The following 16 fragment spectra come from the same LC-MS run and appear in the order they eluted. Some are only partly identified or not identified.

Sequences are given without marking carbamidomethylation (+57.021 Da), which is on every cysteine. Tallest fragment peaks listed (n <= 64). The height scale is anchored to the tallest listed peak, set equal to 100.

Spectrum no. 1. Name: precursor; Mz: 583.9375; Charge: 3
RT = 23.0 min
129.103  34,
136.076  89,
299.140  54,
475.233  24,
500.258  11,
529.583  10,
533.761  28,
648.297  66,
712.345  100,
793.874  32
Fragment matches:
m/z 712.345: y12^2
m/z 136.076: immonium Y
m/z 648.297: y11^2
m/z 299.140: a2
m/z 793.874: y13^2
m/z 533.761: y9^2
m/z 475.233: y12^3
m/z 500.258: y4
m/z 529.583: y13^3
Proposed peptides:
  YYKNDGTRHDTHSR (prob. 0.90)
Theoretical neutral mass: 1748.7979 Da
Explained intensity: 93%
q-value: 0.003

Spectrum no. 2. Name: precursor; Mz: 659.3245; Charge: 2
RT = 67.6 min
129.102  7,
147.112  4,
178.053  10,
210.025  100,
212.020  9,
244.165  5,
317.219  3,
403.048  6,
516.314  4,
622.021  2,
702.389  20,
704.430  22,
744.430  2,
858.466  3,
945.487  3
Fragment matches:
m/z 129.102: y1-H2O
m/z 516.314: y5
m/z 147.112: y1
m/z 945.487: y9
m/z 858.466: y8
m/z 317.219: y3
m/z 744.430: y7
Proposed peptides:
  SGNNSNDLAQGLK (prob. 0.90)
Theoretical neutral mass: 1316.6321 Da
Explained intensity: 13%
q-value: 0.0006

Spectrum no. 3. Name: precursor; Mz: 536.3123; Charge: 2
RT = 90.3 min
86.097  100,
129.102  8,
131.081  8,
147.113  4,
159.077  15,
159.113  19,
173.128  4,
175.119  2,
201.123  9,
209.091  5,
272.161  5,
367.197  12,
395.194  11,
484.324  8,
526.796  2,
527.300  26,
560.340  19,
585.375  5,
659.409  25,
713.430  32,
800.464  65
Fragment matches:
m/z 86.097: immonium L/I
m/z 800.464: y8
m/z 713.430: y7
m/z 159.077: b2
m/z 201.123: IS internal
m/z 131.081: a2
m/z 484.324: y4
m/z 272.161: b3
m/z 585.375: y5
m/z 173.128: IS-CO internal
m/z 175.119: y1
Proposed peptides:
  SAISGATPVLR (prob. 0.99)
Theoretical neutral mass: 1070.6084 Da
Explained intensity: 66%
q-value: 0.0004

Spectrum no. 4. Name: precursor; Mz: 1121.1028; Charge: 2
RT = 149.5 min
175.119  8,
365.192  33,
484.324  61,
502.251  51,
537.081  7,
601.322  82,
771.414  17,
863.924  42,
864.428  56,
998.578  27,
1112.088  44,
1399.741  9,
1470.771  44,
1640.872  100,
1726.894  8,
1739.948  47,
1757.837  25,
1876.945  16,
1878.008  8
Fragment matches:
m/z 1640.872: y16
m/z 601.322: b6
m/z 484.324: y4
m/z 502.251: b5
m/z 1739.948: y17
m/z 1112.088: precursor-H2O^2
m/z 1470.771: y14
m/z 365.192: b4
m/z 998.578: y9
m/z 1399.741: y13
m/z 175.119: y1
Proposed peptides:
  HGAVHVGIATQGDNGLMVPVLR (prob. 0.90)
Theoretical neutral mass: 2240.1848 Da
Explained intensity: 74%
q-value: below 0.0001

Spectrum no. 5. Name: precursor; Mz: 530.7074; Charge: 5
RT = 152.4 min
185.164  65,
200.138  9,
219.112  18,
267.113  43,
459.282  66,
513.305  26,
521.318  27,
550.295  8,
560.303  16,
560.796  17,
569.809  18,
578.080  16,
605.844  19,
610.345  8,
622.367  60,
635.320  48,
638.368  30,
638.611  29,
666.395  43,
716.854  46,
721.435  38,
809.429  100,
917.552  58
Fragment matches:
m/z 459.282: y8^2
m/z 185.164: a2
m/z 622.367: y5
m/z 917.552: y8
m/z 666.395: y12^2
m/z 721.435: y6
m/z 521.318: y4
m/z 219.112: FA internal
m/z 550.295: b5
Proposed peptides:
  VIEHAVADLEKITGQKPVVTFARK (prob. 0.90)
Theoretical neutral mass: 2648.5014 Da
Explained intensity: 47%
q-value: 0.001

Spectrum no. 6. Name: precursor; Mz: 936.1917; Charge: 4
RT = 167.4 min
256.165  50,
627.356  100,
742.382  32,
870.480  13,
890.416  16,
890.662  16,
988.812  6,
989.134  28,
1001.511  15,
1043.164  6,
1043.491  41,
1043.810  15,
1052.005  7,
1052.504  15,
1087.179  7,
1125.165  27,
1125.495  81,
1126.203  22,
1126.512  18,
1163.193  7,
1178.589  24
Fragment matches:
m/z 627.356: y7
m/z 1125.495: b21^2
m/z 256.165: b3
m/z 1043.491: y21-NH3^2
m/z 742.382: y8
m/z 1125.165: y32^3
m/z 1001.511: y10
m/z 1052.504: y21^2 iso1
m/z 870.480: y9
m/z 1052.005: y21^2
m/z 1043.164: y30^3
m/z 988.812: y29^3
Proposed peptides:
  ALAIDMYGDGKHTEHPQDAQAFMAAAMKDPAAAAAR (prob. 0.90)
Theoretical neutral mass: 3740.7498 Da
Explained intensity: 72%
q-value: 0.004

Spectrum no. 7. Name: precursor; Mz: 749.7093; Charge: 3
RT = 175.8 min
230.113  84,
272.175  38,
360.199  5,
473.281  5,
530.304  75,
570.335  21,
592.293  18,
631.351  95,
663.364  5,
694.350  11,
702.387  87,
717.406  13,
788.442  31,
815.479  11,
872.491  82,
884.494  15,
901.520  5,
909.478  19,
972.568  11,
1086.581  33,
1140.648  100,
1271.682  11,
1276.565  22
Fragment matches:
m/z 631.351: y6
m/z 702.387: y7
m/z 230.113: ATG internal
m/z 872.491: y9
m/z 530.304: y5
m/z 272.175: a2
m/z 1086.581: y11
m/z 1276.565: b11
m/z 815.479: y8
m/z 360.199: y3
m/z 473.281: y4
Proposed peptides:
  WIGAYENNNVDVGLATGLQGR (prob. 0.90)
Theoretical neutral mass: 2246.1080 Da
Explained intensity: 67%
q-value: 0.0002

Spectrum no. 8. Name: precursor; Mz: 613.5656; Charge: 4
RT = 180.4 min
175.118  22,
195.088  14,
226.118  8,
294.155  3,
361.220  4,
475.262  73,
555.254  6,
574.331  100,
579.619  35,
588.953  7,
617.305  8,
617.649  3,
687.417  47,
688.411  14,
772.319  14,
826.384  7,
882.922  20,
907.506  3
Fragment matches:
m/z 574.331: y5
m/z 475.262: y4
m/z 687.417: y6
m/z 175.118: y1
m/z 882.922: b16^2
m/z 772.319: b7
m/z 195.088: b2
m/z 826.384: b15^2
m/z 588.953: b16^3
m/z 555.254: b10^2
m/z 361.220: y3
m/z 294.155: b3
Proposed peptides:
  HGVTFDDLSHMKPDALLVNVSR (prob. 0.90)
Theoretical neutral mass: 2450.2376 Da
Explained intensity: 82%
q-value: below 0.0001

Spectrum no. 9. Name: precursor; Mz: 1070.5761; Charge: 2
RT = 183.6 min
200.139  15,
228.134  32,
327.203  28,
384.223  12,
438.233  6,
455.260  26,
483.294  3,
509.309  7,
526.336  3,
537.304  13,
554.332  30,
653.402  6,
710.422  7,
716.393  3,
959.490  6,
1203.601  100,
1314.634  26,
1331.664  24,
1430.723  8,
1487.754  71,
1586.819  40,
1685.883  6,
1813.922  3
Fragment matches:
m/z 1203.601: y13
m/z 1487.754: y16
m/z 1586.819: y17
m/z 228.134: b2
m/z 554.332: b6
m/z 327.203: b3
m/z 455.260: b5
m/z 1314.634: y14-NH3
m/z 1331.664: y14
m/z 200.139: a2
m/z 537.304: b6-NH3
m/z 384.223: b4
m/z 1430.723: y15
m/z 710.422: b8
m/z 653.402: b7
m/z 438.233: b5-NH3
m/z 959.490: y11
m/z 1685.883: y18
m/z 1813.922: y20
m/z 716.393: y8
m/z 526.336: a6
Proposed peptides:
  NIVGAVVGVQPFGGEGLSGTGPK (prob. 0.99)
Theoretical neutral mass: 2139.1324 Da
Explained intensity: 98%
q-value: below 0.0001

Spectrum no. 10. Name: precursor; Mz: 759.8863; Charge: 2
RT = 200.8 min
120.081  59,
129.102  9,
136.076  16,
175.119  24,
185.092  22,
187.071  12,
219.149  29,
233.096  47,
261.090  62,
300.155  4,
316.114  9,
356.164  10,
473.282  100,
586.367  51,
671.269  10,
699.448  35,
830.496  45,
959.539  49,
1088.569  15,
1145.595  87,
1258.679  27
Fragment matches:
m/z 473.282: y4
m/z 1145.595: y10
m/z 261.090: b2
m/z 586.367: y5
m/z 959.539: y8
m/z 233.096: a2
m/z 830.496: y7
m/z 699.448: y6
m/z 1258.679: y11
m/z 175.119: y1
m/z 1088.569: y9
m/z 187.071: GE internal
m/z 356.164: b3-H2O
m/z 671.269: b6-H2O
m/z 316.114: GEE internal
m/z 300.155: LGE internal
Proposed peptides:
  EMLGEEMLIGQLR (prob. 0.99)
Theoretical neutral mass: 1517.7582 Da
Explained intensity: 81%
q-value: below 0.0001

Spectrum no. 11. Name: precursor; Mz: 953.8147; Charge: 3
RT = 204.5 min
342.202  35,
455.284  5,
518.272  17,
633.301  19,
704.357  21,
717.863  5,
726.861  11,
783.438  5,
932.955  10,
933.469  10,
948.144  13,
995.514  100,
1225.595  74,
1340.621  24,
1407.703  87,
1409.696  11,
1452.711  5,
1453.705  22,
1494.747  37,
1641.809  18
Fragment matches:
m/z 995.514: y9
m/z 1407.703: y13
m/z 1494.747: y14
m/z 704.357: y13^2
m/z 633.301: b5
m/z 1641.809: y15
m/z 518.272: b4
m/z 948.144: precursor-NH3^3
m/z 726.861: b12^2
m/z 932.955: b16^2
m/z 783.438: y7
m/z 717.863: b12-H2O^2
m/z 1452.711: b12
Proposed peptides:
  RVFDDGKWTLFSPSEVPDLHDLTGK (prob. 0.90)
Theoretical neutral mass: 2858.4239 Da
Explained intensity: 66%
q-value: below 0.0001

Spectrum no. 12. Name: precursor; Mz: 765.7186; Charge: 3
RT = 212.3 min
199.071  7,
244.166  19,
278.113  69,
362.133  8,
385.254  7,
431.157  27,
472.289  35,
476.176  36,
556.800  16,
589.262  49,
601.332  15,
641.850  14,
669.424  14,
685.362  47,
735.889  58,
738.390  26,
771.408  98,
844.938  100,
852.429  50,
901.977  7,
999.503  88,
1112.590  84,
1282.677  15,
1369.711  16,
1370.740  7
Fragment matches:
m/z 844.938: y15^2
m/z 771.408: y14^2
m/z 999.503: y8
m/z 1112.590: y9
m/z 278.113: YN internal
m/z 735.889: y13^2
m/z 852.429: y7
m/z 589.262: b5-H2O
m/z 685.362: y12^2
m/z 476.176: b4-H2O
m/z 472.289: y4
m/z 738.390: y6
m/z 556.800: y9^2
m/z 1369.711: y12
m/z 1282.677: y11
m/z 601.332: y5
m/z 641.850: y11^2
m/z 362.133: b3-H2O
m/z 385.254: y3
m/z 199.071: b2-H2O
Proposed peptides:
  ESYNLFATSGILFNHESPLR (prob. 0.50)
  ESYNIFATSGILFNHESPLR (prob. 0.50)
Mass alone cannot separate the I and L versions.

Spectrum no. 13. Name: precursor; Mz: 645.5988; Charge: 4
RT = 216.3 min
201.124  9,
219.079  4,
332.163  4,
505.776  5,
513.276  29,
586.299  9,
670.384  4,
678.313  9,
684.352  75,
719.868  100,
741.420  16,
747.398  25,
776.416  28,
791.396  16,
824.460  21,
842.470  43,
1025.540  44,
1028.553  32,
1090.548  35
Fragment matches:
m/z 719.868: y13^2
m/z 684.352: y12^2
m/z 1025.540: y8
m/z 842.470: b8
m/z 1028.553: b9
m/z 513.276: y8^2
m/z 776.416: y14^2
m/z 824.460: b8-H2O
m/z 741.420: b7
m/z 201.124: VT internal
m/z 586.299: y4
m/z 505.776: b9-H2O^2
m/z 670.384: b6
Proposed peptides:
  SRLEIAATWLAGGLDPDKVTFYR (prob. 0.90)
Theoretical neutral mass: 2578.3544 Da
Explained intensity: 82%
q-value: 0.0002

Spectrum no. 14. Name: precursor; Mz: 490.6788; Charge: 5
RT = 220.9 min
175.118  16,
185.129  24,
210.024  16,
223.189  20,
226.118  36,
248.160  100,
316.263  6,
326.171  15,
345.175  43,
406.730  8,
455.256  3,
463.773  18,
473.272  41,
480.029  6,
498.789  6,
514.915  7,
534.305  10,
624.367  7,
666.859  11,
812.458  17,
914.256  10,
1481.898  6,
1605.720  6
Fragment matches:
m/z 185.129: b2
m/z 812.458: y7
m/z 175.118: y1
m/z 534.305: y10^2
m/z 406.730: y7^2
m/z 498.789: y9^2
Proposed peptides:
  AILASRPQPWVYAALGALMHKR (prob. 0.60)

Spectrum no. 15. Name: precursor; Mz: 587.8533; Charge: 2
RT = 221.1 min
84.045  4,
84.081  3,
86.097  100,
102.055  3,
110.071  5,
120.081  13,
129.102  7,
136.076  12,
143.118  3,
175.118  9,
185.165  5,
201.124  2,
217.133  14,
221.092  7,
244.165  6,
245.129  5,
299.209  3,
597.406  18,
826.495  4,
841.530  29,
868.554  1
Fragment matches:
m/z 86.097: immonium L/I
m/z 841.530: y7
m/z 597.406: y5
m/z 217.133: PF-CO internal
m/z 120.081: immonium F
m/z 136.076: immonium Y
m/z 175.118: y1
m/z 221.092: b2
m/z 245.129: PF internal
m/z 299.209: y5^2
Proposed peptides:
  YGIPFPVLLR (prob. 0.90)
Theoretical neutral mass: 1173.6910 Da
Explained intensity: 83%
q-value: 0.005

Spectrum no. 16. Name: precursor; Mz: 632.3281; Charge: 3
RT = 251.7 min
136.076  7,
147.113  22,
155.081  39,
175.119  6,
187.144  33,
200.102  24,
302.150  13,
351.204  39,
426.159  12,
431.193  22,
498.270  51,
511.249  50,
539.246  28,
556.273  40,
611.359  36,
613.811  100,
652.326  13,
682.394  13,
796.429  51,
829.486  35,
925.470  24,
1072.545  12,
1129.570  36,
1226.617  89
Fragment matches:
m/z 613.811: y11^2
m/z 1226.617: y11
m/z 498.270: y4
m/z 796.429: y7
m/z 556.273: b6
m/z 155.081: PG internal
m/z 351.204: y3
m/z 611.359: y5
m/z 1129.570: y10
m/z 539.246: b6-NH3
m/z 925.470: y8
m/z 147.113: y1
m/z 431.193: PGFE internal
m/z 652.326: b7-NH3
m/z 302.150: PGF internal
m/z 682.394: y6
m/z 1072.545: y9
m/z 426.159: b5-NH3
Proposed peptides:
  VGDGNLLPGFENALFGFK (prob. 0.99)
Theoretical neutral mass: 1893.9625 Da
Explained intensity: 81%
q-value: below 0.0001

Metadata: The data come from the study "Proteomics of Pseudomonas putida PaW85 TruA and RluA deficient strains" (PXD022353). Sample origin: Pseudomonas putida KT2440. Sample conditions: strain: PaW85 (KT2440 isogenic); material: whole cells; genotype: truA deletion; medium: M9 glucose + casamino acids; time: mid-log phase. The proteins were cleaved with trypsin. Acquisition was done on LTQ Orbitrap XL.